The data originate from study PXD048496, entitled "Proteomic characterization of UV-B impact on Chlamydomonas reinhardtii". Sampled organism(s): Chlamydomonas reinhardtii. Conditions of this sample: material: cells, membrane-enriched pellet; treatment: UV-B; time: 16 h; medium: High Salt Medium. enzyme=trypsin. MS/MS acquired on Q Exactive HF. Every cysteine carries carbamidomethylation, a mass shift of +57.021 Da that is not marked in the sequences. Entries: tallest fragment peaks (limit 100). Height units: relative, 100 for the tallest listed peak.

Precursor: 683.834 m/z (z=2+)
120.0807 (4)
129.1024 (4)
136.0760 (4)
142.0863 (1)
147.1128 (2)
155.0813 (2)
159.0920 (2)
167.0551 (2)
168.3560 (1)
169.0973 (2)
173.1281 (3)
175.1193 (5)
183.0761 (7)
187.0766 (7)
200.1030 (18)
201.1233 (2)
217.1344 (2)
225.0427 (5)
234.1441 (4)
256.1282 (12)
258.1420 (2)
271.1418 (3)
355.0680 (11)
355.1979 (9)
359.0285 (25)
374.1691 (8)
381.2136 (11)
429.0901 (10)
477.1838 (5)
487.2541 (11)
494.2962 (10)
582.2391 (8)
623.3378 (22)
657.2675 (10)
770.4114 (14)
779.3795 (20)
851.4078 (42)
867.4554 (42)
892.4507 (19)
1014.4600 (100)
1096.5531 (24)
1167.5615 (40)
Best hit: AQADNPFELFSK, probability 0.99
Formula: C62H91N15O20 | Theoretical neutral mass: 1365.6565 Da | Matched intensity: 37% | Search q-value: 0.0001 | Source protein: Chlorophyll antenna size regulatory protein (TLA1, Q8L439) | Position in protein: 128-139 | Precursor neutral mass: 1365.653 Da
Interpreted peaks:
147.11  y1
234.14  y2
381.21  y3
494.30  y4
623.34  y5
770.41  y6
867.46  y7
1167.56  y10
200.10  b2
271.14  b3
129.10  y1-H2O
183.08  b2-NH3
374.17  PFE internal
487.25  PFEL internal
120.08  immonium F